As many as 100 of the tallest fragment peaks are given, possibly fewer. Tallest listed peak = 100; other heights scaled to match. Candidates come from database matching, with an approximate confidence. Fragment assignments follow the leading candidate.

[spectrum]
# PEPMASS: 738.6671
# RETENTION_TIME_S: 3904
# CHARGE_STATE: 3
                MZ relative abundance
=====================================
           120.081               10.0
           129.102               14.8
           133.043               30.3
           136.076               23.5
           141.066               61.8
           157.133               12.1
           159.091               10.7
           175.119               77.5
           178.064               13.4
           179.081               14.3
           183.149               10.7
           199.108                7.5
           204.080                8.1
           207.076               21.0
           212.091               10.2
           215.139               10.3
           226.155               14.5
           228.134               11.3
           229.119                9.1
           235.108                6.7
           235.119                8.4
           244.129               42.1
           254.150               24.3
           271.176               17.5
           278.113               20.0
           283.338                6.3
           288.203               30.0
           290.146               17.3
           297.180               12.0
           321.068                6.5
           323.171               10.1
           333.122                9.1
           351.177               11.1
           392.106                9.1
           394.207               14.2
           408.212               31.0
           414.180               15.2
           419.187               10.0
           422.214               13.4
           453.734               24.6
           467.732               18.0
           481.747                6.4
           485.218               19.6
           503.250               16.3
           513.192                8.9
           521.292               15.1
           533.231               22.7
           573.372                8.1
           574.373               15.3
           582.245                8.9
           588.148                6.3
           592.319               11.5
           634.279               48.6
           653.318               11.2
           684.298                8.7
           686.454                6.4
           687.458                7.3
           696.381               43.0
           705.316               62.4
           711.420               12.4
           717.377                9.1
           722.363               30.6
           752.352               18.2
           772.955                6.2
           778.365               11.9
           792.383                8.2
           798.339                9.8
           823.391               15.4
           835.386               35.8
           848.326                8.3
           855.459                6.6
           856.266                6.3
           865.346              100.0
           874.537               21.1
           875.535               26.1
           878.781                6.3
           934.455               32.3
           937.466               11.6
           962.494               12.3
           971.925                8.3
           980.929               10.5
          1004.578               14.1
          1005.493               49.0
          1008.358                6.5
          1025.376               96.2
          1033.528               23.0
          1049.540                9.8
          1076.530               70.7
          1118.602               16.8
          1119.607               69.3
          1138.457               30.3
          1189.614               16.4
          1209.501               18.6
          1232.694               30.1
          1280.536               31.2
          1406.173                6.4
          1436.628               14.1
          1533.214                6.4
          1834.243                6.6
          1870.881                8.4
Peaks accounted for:
ion	m/z
y1 +R	175.119
y2 +D	290.146
y3 +E	419.187
y4 +N	533.231
y5 +T	634.279
y6 +A	705.316
y7 +C(+57.02)	865.346
y8 +C(+57.02)	1025.376
y8²⁺	513.192
y9 +L	1138.457
y10 +A	1209.501
y11 +A	1280.536
y13 +GV	1436.628
y18²⁺	980.929
b1 +(+43.01)-P	141.066
b2 +I	254.150
b3 +C(+57.02)	414.180
b4 +A	485.218
b7 +VGH	778.365
b8 +G	835.386
b9 +V	934.455
b9²⁺	467.732
b10 +A	1005.493
b10²⁺	503.250
b11 +A	1076.530
b12 +L	1189.614
y7-NH3	848.326
y8-NH3	1008.358
y18-H2O²⁺	971.925
a2	226.155
AVG internal	228.134
C(+57.02)C(+57.02) internal	321.068
C(+57.02)AT internal	333.122
VGHG internal	351.177
C(+57.02)C(+57.02)A internal	392.106
imm. C(cam)	133.043
Leading candidate: (+43.01)-PIC(+57.02)AVGHGVAALC(+57.02)C(+57.02)ATNEDR
Confidence in the match: secure, 99%
PTMs: carbamylation on the N-terminus, carbamidomethylation on C3, carbamidomethylation on C13 and carbamidomethylation on C14
Precursor error: +0.8 ppm
Matched intensity: 52%
Backbone bonds with an ion: 17 of 19
Protein: Glutamine amidotransferase-like class 1 domain-containing protein 1 (GATD1, Q8NB37)
Location: 120-139
Precursor neutral mass: 2212.979 Da
Order not fixed by the main ion series: V5-H7

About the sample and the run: The origin of the sample is Homo sapiens. Recorded for this sample: clinical group: histologically normal; time: adult; material: CD4+ T cells; extract: basic reversed-phase peptide fractionation; method: basic reversed-phase fractionation, LTQ Orbitrap Elite; fraction: 18. Proteins were proteolysed with trypsin. Fragmentation used: HCD.